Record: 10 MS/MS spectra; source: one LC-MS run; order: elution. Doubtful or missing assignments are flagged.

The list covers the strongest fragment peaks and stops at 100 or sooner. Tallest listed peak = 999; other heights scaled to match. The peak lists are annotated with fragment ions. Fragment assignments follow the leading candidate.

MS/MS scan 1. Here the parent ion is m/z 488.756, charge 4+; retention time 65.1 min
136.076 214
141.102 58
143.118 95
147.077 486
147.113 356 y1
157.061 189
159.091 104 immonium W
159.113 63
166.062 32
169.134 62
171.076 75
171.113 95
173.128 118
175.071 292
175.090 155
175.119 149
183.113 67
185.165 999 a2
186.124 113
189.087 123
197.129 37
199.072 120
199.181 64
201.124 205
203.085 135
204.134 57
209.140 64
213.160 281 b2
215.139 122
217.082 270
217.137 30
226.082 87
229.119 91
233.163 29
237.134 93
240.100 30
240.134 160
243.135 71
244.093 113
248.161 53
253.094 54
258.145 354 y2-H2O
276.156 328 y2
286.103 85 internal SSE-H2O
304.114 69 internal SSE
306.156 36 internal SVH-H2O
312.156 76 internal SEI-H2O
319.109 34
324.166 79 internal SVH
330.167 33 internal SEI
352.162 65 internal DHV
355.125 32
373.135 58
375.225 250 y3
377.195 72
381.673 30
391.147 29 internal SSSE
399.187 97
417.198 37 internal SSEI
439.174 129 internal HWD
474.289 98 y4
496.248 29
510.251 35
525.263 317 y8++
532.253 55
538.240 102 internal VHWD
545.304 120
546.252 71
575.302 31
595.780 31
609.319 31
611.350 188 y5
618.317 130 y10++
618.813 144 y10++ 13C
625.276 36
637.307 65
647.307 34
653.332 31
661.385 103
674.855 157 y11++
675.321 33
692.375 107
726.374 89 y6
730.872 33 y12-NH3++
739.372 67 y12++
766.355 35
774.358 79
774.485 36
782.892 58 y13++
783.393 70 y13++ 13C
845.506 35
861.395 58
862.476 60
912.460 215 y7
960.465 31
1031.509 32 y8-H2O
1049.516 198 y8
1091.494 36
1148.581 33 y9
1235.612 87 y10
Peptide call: VLSSSEISVHWDHVVEK via the M+1 peak (confidence 0.99)
Modifications: none
Species: Felis catus

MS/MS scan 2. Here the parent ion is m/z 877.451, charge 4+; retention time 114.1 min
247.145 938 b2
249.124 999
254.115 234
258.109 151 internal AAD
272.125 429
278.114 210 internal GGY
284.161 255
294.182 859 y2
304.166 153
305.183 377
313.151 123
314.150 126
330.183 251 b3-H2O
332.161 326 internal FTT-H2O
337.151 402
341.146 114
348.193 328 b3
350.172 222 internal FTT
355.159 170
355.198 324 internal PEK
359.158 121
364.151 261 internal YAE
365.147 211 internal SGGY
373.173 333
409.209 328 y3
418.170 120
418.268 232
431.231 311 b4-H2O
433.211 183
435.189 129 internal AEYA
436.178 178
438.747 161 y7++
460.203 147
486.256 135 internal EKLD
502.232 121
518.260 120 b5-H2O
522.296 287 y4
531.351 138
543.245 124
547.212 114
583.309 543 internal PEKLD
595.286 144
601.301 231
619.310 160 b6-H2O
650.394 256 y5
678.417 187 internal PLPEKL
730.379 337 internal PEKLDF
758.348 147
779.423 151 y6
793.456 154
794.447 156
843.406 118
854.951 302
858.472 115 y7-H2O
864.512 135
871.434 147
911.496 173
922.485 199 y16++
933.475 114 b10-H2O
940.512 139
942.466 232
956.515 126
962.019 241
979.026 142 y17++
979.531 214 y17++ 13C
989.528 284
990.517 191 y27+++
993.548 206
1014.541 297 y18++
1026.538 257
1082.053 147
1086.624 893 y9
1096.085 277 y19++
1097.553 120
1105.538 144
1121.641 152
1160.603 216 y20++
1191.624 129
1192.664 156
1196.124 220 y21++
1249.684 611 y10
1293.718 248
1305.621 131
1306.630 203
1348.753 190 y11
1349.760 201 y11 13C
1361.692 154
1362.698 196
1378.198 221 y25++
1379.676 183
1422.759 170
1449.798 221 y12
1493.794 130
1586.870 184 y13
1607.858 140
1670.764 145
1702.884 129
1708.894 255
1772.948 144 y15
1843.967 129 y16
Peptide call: VFTTSTISGGYAEYALAADHTVYPLPEKLDFK via the M+2 peak (confidence 0.99)
Modifications: none
Species: Felis catus

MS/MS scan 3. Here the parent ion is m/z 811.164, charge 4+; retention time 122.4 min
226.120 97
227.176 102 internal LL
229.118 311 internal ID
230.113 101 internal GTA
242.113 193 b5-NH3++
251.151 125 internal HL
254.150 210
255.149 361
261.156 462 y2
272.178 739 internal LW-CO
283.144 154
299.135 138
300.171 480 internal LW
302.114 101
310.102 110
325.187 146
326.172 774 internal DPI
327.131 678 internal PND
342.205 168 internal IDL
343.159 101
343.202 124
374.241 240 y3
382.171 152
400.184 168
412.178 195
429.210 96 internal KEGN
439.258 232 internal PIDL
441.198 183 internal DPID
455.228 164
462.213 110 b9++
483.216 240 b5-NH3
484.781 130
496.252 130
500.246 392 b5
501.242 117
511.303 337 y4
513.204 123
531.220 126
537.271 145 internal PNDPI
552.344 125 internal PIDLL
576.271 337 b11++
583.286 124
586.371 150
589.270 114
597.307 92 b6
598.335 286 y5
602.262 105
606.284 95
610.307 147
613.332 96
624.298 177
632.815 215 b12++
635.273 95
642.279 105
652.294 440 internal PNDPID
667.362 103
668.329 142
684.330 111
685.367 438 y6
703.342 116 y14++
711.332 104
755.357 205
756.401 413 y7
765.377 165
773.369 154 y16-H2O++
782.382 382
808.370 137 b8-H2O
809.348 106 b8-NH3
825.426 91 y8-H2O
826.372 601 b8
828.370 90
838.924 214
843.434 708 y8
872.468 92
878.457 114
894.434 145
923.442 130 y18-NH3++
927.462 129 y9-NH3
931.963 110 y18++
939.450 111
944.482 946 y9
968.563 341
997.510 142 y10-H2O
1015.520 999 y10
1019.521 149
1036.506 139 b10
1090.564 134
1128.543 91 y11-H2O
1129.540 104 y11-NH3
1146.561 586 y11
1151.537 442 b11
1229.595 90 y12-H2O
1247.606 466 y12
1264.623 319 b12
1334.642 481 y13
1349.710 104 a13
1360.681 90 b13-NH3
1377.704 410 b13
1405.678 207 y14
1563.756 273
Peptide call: AKEGNPNDPIDLLWLGTASTMATSASSHLNK via the M+2 peak (confidence 0.99)
Modifications: none
Species: Felis catus

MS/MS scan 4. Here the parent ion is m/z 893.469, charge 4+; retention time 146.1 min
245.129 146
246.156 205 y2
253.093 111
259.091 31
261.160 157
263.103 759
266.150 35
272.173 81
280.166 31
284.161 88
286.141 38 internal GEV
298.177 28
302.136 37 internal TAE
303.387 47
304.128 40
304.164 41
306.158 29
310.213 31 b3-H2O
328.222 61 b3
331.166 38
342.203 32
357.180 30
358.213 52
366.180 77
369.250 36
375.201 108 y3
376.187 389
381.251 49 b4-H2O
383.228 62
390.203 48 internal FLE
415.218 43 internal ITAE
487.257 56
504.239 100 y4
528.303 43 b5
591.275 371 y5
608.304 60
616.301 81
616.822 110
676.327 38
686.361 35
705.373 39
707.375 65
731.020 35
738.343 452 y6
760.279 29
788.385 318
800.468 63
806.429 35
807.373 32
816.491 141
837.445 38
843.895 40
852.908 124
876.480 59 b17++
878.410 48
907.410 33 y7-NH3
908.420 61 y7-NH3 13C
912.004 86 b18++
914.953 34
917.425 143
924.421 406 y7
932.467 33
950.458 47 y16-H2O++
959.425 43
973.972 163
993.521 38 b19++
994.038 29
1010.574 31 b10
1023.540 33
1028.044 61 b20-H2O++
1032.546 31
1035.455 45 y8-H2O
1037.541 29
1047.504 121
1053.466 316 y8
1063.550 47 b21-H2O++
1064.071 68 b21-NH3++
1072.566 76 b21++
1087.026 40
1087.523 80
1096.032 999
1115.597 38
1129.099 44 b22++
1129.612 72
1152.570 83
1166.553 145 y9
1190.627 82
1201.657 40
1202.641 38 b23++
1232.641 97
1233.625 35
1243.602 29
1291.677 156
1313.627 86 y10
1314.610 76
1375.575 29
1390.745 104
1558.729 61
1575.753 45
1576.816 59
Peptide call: IITAESGKPLKEAQGEVAYSALFLEWFSEEAR via the M+1 peak (confidence 0.99)
Modifications: none
Species: Felis catus

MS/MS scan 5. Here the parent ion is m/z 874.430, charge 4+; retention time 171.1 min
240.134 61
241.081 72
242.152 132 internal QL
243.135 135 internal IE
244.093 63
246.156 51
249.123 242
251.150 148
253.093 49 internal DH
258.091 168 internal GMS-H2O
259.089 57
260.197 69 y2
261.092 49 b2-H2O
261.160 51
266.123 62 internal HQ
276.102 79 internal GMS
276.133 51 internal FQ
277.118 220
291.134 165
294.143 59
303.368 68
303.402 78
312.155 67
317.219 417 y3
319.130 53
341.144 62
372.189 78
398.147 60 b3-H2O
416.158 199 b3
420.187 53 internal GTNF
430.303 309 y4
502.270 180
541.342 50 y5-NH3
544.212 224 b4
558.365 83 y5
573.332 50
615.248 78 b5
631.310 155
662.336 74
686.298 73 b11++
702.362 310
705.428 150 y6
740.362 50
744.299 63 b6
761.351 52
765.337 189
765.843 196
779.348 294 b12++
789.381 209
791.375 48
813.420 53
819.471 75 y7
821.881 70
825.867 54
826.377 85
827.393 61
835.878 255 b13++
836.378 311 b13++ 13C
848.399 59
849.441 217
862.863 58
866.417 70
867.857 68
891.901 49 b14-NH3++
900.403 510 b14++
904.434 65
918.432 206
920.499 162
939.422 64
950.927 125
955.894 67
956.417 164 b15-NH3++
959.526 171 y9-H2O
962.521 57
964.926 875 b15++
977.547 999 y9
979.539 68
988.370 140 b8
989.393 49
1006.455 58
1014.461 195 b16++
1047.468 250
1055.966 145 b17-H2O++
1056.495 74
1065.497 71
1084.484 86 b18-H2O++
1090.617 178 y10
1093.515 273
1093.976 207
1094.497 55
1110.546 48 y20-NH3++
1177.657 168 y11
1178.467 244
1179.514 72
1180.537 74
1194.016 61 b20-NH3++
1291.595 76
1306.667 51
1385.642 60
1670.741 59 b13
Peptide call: YDHQAEEDLRNWIEEVTGMSIGTNFQLGLK via the M+1 peak (confidence 0.99)
Modifications: none
Species: Felis catus

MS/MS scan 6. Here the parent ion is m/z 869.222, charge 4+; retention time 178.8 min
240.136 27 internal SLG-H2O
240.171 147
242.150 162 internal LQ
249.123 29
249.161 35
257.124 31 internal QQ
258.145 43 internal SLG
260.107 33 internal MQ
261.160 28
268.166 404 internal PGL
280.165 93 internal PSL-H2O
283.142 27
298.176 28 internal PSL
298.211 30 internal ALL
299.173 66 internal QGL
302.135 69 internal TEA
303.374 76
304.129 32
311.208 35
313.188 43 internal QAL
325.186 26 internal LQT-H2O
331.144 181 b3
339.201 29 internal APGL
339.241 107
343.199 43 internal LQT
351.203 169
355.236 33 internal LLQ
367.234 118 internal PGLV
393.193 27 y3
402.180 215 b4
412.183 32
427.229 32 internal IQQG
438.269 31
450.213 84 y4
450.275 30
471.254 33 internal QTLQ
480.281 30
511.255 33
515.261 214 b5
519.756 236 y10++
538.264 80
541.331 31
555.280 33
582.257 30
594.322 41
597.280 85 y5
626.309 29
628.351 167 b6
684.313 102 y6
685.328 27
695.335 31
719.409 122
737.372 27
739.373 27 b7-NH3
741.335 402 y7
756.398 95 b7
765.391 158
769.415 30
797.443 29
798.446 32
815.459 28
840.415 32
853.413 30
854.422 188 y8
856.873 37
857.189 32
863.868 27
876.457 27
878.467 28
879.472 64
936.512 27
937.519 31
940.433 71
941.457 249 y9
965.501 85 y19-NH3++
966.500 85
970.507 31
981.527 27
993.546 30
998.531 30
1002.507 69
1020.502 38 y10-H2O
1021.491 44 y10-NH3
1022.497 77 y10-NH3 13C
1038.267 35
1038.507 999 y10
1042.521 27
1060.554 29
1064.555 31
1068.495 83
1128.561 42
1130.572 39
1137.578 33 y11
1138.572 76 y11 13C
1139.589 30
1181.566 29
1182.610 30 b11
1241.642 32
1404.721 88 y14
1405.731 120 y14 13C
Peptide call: AMQALLQIQQGLQTLQTEAPGLVPSLGSFGMSR via the M+3 peak (confidence 0.90)
Modifications: none
Species: Felis catus

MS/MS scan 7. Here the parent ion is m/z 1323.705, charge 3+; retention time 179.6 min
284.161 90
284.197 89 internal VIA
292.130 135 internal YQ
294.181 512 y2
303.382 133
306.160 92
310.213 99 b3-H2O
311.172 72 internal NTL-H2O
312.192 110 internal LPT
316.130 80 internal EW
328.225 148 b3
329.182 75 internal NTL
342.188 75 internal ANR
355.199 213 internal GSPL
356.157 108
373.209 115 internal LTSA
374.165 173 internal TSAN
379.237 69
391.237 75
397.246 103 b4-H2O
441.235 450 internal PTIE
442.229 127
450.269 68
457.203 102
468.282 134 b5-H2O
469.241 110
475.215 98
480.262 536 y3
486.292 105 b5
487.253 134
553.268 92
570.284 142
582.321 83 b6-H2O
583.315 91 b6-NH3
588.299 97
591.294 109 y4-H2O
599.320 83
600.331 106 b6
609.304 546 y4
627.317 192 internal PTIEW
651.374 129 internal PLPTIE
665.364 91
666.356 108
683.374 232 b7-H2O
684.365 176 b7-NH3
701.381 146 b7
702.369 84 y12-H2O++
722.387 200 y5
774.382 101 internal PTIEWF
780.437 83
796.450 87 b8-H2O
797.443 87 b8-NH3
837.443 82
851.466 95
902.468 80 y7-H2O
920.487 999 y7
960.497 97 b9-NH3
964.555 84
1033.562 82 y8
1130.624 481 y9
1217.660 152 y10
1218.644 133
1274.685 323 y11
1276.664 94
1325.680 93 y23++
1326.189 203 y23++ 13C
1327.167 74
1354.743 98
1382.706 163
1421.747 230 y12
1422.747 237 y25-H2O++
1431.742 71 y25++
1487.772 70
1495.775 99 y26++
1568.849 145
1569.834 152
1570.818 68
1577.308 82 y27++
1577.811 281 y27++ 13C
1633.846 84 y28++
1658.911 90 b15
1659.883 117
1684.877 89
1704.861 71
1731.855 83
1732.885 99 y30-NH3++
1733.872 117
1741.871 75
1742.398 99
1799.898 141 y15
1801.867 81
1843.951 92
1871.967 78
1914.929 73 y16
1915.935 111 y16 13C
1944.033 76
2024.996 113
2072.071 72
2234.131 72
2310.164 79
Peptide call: ILTSANTLYQVIANRPALLDC(+57.02)AFFGSPLPTIEWFK via the M+2 peak (confidence 0.60) or ILTSANTLYQVIAN(+0.98)RPALLDC(+57.02)AFFGSPLPTIEWFK via the M+1 peak (confidence 0.35)
The extra dalton could be deamidation or an isotope peak.
Species: Felis catus

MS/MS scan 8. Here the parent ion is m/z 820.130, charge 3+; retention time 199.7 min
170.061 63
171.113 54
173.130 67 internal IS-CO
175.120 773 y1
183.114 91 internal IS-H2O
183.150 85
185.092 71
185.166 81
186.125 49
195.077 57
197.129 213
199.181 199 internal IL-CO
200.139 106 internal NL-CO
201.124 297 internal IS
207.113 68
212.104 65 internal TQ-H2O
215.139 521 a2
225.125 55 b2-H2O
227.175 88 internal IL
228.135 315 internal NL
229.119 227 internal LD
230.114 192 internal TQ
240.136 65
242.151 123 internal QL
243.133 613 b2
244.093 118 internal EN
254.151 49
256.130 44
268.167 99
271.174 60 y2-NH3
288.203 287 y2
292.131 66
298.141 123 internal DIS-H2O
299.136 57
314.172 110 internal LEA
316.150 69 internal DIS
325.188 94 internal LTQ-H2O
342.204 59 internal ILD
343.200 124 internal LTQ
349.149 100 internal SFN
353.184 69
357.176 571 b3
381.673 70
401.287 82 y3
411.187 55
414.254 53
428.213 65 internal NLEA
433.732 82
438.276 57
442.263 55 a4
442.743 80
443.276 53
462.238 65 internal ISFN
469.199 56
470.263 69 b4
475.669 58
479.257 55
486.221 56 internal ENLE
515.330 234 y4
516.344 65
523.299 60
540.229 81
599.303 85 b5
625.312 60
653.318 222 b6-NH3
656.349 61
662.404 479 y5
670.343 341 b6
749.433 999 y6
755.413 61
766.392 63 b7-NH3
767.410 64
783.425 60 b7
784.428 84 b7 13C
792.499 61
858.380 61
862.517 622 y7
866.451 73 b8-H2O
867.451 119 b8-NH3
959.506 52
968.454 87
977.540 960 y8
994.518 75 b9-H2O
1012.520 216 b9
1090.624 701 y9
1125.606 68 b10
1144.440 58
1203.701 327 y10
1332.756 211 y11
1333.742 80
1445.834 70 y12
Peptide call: IENLEALTQLEILDISFNLLR via the M+1 peak (confidence 0.99)
Modifications: none
Species: Felis catus

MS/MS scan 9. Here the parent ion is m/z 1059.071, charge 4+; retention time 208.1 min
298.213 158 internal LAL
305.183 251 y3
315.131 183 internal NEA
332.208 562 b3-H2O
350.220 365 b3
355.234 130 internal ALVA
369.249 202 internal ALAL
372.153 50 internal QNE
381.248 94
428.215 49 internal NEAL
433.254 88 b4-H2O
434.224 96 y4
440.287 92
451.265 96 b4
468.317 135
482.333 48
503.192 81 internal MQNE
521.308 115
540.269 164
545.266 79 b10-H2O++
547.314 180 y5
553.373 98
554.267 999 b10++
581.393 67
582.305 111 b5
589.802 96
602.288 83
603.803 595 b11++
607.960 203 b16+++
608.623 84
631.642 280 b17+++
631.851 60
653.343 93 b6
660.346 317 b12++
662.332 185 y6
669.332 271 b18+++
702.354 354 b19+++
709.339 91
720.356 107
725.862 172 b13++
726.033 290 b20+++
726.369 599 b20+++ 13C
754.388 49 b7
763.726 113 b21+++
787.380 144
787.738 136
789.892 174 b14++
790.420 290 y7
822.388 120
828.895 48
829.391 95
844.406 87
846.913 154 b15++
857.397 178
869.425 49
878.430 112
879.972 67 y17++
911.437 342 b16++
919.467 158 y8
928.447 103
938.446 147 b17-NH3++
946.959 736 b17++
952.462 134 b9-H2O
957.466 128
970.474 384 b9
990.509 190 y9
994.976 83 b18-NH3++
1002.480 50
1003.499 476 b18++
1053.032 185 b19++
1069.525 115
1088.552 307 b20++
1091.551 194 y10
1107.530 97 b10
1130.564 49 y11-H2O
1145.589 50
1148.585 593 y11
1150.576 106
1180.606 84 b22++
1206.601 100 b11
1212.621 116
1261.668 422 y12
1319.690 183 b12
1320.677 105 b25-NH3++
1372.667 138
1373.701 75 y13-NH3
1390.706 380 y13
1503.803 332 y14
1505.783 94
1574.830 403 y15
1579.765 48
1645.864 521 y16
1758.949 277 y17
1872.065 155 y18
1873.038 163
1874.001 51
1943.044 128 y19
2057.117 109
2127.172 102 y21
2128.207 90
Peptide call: HLVTMATSEHVIMQNEALVALALIAALELGTAEKDLESAK via the M+2 peak (confidence 0.99)
Modifications: none
Species: Felis catus

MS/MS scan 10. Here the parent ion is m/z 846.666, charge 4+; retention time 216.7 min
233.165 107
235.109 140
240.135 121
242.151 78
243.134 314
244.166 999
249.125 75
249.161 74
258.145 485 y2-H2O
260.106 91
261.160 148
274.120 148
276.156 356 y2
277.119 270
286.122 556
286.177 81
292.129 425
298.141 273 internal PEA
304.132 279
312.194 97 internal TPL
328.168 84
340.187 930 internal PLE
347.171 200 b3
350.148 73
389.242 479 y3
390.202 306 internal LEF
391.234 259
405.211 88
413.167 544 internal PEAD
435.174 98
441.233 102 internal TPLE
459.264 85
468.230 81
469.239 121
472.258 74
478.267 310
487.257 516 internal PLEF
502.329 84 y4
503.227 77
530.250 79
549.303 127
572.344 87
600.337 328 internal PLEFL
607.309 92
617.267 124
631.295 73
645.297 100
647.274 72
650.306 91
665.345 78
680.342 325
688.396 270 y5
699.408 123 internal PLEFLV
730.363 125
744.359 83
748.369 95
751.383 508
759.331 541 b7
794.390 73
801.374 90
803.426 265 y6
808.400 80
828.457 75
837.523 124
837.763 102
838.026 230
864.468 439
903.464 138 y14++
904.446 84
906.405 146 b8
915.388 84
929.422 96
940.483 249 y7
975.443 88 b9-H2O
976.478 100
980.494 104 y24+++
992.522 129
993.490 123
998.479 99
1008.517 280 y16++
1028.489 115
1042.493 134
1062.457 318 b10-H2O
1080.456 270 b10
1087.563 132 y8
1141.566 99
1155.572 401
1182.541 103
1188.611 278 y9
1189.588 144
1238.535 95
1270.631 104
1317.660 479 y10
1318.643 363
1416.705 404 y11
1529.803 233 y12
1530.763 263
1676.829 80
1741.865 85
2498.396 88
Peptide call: KSMPEADFSSWTPLEFLVETFHDWIIEK via the M+1 peak (confidence 0.99)
Modifications: none
Species: Felis catus

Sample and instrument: This sample is of Felis catus origin. Resource study building a PeptideAtlas of the domestic cat proteome from immortalized feline cell lines, several tissues and serum using DDA proteomics. Tissues come from a single healthy cat, acquired as technical replicate runs; the aim is identification coverage, not comparison between groups. Tissue homogenized in 8 M urea, reduced (TCEP), alkylated (iodoacetamide), trypsin digested, C18 cleaned; nanoLC DDA on Q Exactive HF, mostly 4 h gradients, three replicate runs per tissue. Recorded for this sample: material: brain tissue; health: healthy. Proteolytic enzyme: trypsin. Data were collected with HCD fragmentation on Q Exactive HF.